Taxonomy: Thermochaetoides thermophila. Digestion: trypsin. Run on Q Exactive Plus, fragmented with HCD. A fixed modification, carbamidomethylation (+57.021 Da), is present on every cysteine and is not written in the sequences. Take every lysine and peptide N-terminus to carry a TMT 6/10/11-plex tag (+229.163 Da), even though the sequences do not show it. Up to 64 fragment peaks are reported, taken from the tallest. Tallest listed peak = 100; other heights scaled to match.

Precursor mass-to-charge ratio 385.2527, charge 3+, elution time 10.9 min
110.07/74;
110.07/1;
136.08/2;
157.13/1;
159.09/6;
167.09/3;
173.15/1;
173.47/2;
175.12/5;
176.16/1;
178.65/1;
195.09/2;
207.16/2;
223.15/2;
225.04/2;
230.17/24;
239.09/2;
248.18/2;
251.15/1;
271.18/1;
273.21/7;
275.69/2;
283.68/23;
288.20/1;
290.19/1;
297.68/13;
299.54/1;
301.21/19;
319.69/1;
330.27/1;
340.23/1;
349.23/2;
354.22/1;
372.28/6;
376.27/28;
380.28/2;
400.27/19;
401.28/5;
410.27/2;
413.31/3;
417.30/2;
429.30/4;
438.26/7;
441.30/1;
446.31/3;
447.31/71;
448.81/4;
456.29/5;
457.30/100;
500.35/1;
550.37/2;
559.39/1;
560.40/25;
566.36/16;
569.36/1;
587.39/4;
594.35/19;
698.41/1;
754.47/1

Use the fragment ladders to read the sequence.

With m/z 385.2527 and charge 3+, the precursor has a neutral mass of 1152.736 Da.

y ladder from the C-terminus, baseline water + proton = 19.018:
y1 376.27: +357.25 = K(+229.16)
y2 447.31: +71.04 = A
y3 560.40: +113.09 = L/I
y5 754.47: +194.07 = maybe G + H; order not shown
From the end of the y ladder to the whole peptide (MH+): 399.27 = maybe A + V, or G + L/I, after taking off the terminal +229.16; order not shown

b fragments, read from the N-terminus, starting with one proton (1.007):
b1 301.21: +300.20 = A with the terminal +229.16
b2 400.27: +99.06 = V
b3 457.30: +57.03 = G
b4 594.35: +137.05 = H
Gap from the last b ion to MH+ - H2O: 541.38 = an unread stretch

Peptide: AVGHLAK | calculated mass: 1152.738 Da. These steps cannot tell L from I.

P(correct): 99%
Identified fragments:
H immonium	110.07
internal-GH-CO	167.09
internal-GH	195.09
internal-HL-CO	223.15
cleaved tag	230.17
internal-HL	251.15
a1	273.21
b4^2	297.68
b1	301.21
y4^2	349.23
b5^2	354.22
a2	372.28
y1	376.27
b2	400.27
a3	429.30
y2	447.31
b3	457.30
y3	560.40
a4	566.36
b4	594.35
y5	754.47